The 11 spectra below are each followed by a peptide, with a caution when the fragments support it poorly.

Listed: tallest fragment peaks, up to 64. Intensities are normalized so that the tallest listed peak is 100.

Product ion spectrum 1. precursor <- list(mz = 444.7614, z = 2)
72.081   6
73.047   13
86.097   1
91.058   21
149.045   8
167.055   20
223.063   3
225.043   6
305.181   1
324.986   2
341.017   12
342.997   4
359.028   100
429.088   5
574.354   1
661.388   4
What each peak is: Imm-V = 72.081, Imm-L/I = 86.097, y3 = 305.181, y6 = 574.354, y7 = 661.388
Potential peptides:
* AGVSGVISAK, probability 0.90
Chemical formula: C38H69N11O13
Intensity explained: 6%
Bond coverage: 3 of 9
Order taken from the database: A1-V3, G5-I7, S8-K10

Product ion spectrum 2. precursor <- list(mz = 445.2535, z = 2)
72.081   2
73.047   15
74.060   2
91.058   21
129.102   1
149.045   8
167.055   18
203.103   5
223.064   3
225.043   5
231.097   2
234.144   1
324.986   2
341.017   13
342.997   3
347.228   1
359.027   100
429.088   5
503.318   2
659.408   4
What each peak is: Imm-V = 72.081, a1 = 74.060, y1-H2O = 129.102, a2 = 203.103, b2 = 231.097, y2 = 234.144, y3 = 347.228, y5 = 503.318, y7 = 659.408
Potential peptides:
* TEGVGVLSK, probability 0.90
Chemical formula: C38H68N10O14
Intensity explained: 9%
Bond coverage: 4 of 8
Order taken from the database: T1-E2, G3-V4, G5-V6, S8-K9

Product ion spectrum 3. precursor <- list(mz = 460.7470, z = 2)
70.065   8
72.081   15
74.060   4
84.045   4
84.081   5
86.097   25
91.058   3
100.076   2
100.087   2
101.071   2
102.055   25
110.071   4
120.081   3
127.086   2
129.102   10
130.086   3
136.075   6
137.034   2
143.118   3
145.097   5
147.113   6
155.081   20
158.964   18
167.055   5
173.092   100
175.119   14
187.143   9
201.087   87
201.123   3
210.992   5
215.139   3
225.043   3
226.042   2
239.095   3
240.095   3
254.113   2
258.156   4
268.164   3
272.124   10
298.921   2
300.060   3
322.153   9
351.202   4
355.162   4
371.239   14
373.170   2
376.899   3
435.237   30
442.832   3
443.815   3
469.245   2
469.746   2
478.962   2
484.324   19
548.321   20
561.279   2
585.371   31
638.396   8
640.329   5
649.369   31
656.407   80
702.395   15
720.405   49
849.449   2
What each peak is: Imm-T = 74.060, Imm-E-H2O = 84.045, Imm-L/I = 86.097, Imm-E = 102.055, a2 = 173.092, y1 = 175.119, int TL-CO = 187.143, b2 = 201.087, int TL = 215.139, b3-H2O = 254.113, y2-CH4SO = 258.156, b3 = 272.124, y2 = 322.153, b4-H2O = 355.162, y3-CH4SO = 371.239, b4 = 373.170, y3 = 435.237, y4-CH4SO = 484.324, y4 = 548.321, y5-CH4SO = 585.371, y5 = 649.369, y6-CH4SO = 656.407, y6-H2O = 702.395, y6 = 720.405, y7 = 849.449
Potential peptides:
* AEATLLM[Oxidation]R, probability 0.99
Chemical formula: C38H69N11O13S
Intensity explained: 76%
Bond coverage: 7 of 7
Order taken from the database: none

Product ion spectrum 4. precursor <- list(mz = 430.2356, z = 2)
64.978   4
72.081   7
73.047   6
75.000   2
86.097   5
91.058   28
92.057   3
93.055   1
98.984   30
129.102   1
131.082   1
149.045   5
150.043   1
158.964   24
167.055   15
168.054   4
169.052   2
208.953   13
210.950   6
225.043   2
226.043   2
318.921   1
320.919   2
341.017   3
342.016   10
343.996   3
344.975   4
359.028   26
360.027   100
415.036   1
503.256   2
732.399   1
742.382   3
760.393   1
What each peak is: Imm-V = 72.081, Imm-L/I = 86.097, a2 = 131.082
Potential peptides:
* SAGAVIDAR, probability 0.60

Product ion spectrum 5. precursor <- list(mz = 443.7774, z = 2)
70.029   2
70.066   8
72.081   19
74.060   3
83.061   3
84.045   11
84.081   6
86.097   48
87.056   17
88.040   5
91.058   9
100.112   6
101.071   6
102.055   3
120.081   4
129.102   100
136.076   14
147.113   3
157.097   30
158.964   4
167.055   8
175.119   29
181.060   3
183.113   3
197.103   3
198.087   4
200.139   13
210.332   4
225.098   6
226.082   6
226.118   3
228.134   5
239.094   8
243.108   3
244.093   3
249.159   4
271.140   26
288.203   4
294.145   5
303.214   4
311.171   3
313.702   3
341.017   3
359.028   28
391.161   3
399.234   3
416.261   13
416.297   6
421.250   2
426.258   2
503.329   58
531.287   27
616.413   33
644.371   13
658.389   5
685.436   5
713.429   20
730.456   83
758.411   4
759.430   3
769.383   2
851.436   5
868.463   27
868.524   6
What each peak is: Imm-V = 72.081, Imm-K-NH3 = 84.081, Imm-L/I = 86.097, Imm-N = 87.056, a2 = 129.102, b2 = 157.097, y1 = 175.119, int NL-CO = 200.139, int NL = 228.134, b3 = 271.140, y2 = 303.214, y3 = 416.297, y4 = 503.329, y5 = 616.413, y6-NH3 = 713.429, y6 = 730.456
Potential peptides:
* GVNLSIKR, probability 0.99
Chemical formula: C38H71N13O11
Intensity explained: 62%
Bond coverage: 6 of 7
Order taken from the database: G1-V2

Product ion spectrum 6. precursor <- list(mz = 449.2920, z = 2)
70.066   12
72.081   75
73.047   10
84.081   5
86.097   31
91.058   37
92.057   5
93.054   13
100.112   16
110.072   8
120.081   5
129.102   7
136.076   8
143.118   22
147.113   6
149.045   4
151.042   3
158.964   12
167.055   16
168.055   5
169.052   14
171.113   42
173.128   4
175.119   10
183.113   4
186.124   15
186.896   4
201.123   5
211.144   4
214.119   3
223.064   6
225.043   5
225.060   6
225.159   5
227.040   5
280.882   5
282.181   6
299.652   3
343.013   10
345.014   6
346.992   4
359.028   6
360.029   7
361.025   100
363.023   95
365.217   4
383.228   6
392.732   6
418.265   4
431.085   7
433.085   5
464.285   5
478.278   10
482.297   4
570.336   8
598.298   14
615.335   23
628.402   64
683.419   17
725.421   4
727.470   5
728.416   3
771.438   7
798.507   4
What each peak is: Imm-P = 70.066, Imm-V = 72.081, Imm-K-NH3 = 84.081, Imm-L/I = 86.097, y1-H2O = 129.102, a2 = 143.118, y1 = 147.113, b2 = 171.113, y4-NH3^2 = 201.123, int PLA = 282.181, int PLAT = 383.228, y4 = 418.265, int PLATV = 482.297, y6 = 628.402, y7 = 727.470, y8 = 798.507
Potential peptides:
* VAVPLATVK, probability 0.99
Chemical formula: C42H76N10O11
Intensity explained: 34%
Bond coverage: 5 of 8
Order taken from the database: P4-L5, A6-V8

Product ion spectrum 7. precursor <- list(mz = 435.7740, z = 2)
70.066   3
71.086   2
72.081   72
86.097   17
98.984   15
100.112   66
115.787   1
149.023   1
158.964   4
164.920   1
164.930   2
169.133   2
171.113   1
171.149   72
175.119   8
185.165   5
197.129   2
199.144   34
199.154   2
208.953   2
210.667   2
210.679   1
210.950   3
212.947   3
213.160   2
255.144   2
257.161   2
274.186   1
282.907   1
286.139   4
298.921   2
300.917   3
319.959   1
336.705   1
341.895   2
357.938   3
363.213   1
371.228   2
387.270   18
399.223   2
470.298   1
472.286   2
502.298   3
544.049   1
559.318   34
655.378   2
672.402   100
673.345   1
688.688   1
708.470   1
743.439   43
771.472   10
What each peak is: Imm-V = 72.081, Imm-L/I = 86.097, int LG = 171.113, a2 = 171.149, y1 = 175.119, int VL-CO = 185.165, b2 = 199.144, int VL = 213.160, y2-NH3 = 257.161, y2 = 274.186, int LGD = 286.139, y6^2 = 336.705, y3 = 387.270, int LGDL = 399.223, y4 = 502.298, y5 = 559.318, y6-NH3 = 655.378, y6 = 672.402, y7 = 771.472
Potential peptides:
* VVLGDLVR, probability 0.99
Chemical formula: C39H71N11O11
Intensity explained: 69%
Bond coverage: 7 of 7
Order taken from the database: none

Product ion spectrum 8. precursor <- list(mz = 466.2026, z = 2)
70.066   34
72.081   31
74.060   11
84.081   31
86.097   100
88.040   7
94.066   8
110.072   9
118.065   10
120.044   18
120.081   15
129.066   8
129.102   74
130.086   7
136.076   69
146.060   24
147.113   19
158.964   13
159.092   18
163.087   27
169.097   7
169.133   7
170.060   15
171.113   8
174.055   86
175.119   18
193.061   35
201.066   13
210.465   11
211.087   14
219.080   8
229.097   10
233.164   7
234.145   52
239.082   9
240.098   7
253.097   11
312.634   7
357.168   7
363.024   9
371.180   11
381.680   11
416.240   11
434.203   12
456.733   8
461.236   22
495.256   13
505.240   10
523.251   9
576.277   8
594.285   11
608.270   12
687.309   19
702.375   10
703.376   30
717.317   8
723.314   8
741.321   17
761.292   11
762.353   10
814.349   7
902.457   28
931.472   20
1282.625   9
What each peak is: no assignments
Potential peptides: unassigned

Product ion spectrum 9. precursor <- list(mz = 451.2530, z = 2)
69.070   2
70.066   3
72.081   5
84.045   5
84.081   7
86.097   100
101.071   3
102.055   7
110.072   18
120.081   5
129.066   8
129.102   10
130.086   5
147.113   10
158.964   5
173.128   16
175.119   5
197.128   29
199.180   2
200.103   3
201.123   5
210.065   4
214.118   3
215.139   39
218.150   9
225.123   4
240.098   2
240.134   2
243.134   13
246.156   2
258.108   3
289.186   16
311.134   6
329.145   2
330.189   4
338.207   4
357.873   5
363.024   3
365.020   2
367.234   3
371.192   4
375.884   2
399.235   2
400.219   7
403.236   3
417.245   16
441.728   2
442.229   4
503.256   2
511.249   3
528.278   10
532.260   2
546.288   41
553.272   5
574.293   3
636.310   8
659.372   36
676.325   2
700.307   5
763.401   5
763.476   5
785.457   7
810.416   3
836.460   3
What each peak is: Imm-E-H2O = 84.045, Imm-K-NH3 = 84.081, Imm-L/I = 86.097, Imm-Q = 101.071, a1 = 102.055, y1-H2O = 129.102, y1-NH3 = 130.086, y1 = 147.113, int QA = 200.103, y2-NH3 = 201.123, a2 = 215.139, y2 = 218.150, b2-H2O = 225.123, int EQ-H2O = 240.098, b2 = 243.134, int EQ = 258.108, y3 = 289.186, int EQA-H2O = 311.134, int EQA = 329.145, y6^2 = 330.189, b3-H2O = 338.207, int IEQ = 371.192, y4-H2O = 399.235, y4-NH3 = 400.219, y4 = 417.245, int IEQA = 442.229, y5-H2O = 528.278, y5 = 546.288, y6 = 659.372
Potential peptides:
* EIIEQAAK, probability 0.98
Chemical formula: C39H68N10O14
Intensity explained: 67%
Bond coverage: 6 of 7
Order taken from the database: E1-I2

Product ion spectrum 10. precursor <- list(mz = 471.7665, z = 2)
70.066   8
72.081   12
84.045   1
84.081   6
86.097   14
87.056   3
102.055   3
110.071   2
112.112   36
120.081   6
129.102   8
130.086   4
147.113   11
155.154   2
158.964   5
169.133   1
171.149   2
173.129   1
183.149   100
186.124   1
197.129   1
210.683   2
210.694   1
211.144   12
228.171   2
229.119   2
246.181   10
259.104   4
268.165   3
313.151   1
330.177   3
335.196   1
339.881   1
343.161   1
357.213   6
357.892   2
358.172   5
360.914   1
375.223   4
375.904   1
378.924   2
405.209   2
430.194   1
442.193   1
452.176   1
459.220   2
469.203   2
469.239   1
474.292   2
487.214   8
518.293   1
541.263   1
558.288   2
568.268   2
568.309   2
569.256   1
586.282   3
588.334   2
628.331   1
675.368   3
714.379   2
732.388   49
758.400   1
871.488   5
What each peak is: no assignments
Potential peptides: not identified

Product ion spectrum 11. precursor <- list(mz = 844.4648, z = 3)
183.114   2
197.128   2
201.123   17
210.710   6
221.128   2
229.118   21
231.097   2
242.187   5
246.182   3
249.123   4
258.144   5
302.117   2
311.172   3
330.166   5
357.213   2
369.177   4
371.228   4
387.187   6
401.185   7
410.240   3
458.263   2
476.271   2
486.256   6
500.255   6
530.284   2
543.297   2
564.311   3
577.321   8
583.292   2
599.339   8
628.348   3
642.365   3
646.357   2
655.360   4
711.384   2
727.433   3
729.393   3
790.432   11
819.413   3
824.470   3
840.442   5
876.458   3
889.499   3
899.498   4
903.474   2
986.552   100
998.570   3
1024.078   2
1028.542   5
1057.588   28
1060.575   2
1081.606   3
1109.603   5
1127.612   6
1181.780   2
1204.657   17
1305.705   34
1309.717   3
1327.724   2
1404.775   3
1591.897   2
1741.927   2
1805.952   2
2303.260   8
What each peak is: no assignments
Potential peptides: unknown

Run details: This one is from Nitrososphaera viennensis EN76. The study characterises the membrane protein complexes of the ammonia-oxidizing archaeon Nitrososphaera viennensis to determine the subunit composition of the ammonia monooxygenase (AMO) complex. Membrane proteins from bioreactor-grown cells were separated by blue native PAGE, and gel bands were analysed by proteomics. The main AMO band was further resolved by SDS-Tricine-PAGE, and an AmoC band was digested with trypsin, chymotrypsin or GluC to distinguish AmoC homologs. Cleavage enzyme: trypsin. For these measurements the instrument was Q Exactive HF. These are deconvoluted peaks, so an ion of higher charge, the precursor included, can appear at its 1+ m/z.